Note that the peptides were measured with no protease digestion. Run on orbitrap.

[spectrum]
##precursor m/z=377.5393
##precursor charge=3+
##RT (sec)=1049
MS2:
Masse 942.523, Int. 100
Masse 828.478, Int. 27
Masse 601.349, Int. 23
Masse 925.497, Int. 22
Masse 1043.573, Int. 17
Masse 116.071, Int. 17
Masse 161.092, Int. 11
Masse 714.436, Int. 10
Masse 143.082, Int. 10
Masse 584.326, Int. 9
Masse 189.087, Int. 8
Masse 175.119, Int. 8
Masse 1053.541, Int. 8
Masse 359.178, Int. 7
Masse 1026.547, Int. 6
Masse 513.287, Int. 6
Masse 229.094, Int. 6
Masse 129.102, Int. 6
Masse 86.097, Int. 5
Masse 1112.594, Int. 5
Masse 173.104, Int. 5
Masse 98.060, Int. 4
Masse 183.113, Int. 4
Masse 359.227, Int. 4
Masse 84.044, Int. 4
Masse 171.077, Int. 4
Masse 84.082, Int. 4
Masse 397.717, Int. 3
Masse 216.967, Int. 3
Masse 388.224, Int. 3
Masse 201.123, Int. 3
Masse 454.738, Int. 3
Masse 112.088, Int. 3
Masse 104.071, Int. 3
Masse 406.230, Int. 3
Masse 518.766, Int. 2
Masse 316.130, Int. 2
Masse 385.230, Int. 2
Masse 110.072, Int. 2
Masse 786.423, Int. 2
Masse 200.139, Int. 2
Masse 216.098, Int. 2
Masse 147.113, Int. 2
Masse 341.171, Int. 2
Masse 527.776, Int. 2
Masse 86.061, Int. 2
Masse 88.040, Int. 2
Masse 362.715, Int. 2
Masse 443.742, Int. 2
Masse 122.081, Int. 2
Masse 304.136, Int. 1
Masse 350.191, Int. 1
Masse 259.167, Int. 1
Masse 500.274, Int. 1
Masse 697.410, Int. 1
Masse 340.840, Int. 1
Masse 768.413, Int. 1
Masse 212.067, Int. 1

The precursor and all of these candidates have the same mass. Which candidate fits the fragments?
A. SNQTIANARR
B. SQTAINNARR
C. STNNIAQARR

Answer: C
Matched ions (b and y): 2 for A, 3 for B and 7 for C.

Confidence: 99%
Interpreted peaks:
175.119 y1 +R
601.349 y5
714.436 y6 +I
828.478 y7 +N
942.523 y8 +N
1043.573 y9 +T
189.087 b2 +ST
385.230 y3-NH3
513.287 y4-NH3
584.326 y5-NH3
697.410 y6-NH3
406.230 y7-NH3++
925.497 y8-NH3
1026.547 y9-NH3
171.077 b2-H2O
161.092 a2
216.098 internal TN
229.094 internal NN
84.044 imm Q-NH3
86.097 imm L/I
112.088 imm R-NH3